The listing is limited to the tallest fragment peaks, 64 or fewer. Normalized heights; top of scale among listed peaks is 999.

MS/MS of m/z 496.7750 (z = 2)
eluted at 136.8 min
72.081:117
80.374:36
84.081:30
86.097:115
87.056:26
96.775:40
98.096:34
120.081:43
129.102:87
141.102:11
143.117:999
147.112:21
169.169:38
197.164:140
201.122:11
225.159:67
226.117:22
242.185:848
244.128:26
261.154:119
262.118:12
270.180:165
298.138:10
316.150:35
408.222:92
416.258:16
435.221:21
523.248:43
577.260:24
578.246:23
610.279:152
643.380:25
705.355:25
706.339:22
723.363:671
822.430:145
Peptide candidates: {"[Carbamidomethyl]-LVLSDFNK": "85%"}
Modified residues: carbamidomethylation on the N-terminus; Formula: C45H73N11O14; Precursor error: +1.6 ppm; Share of listed intensity explained: 88%; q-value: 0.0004; Order not shown by the fragments: none
Peaks accounted for: imm. V = 72.081 | imm. K-NH3 = 84.081 | imm. L/I = 86.097 | imm. N = 87.056 | imm. F = 120.081 | y1-H2O = 129.102 | a1 = 143.117 | y1 = 147.112 | LS internal = 201.122 | a2 = 242.185 | y2-NH3 = 244.128 | y2 = 261.154 | FN internal = 262.118 | b2 = 270.180 | LSD-H2O internal = 298.138 | LSD internal = 316.150 | y3 = 408.222 | y4 = 523.248 | y5 = 610.279 | y6-H2O = 705.355 | y6-NH3 = 706.339 | y6 = 723.363 | y7 = 822.430

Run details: Sample conditions: organism: Synechococcus; treatment: cyanophage infection. enzyme=trypsin. Acquisition details: instrument Q Exactive, fragmentation HCD.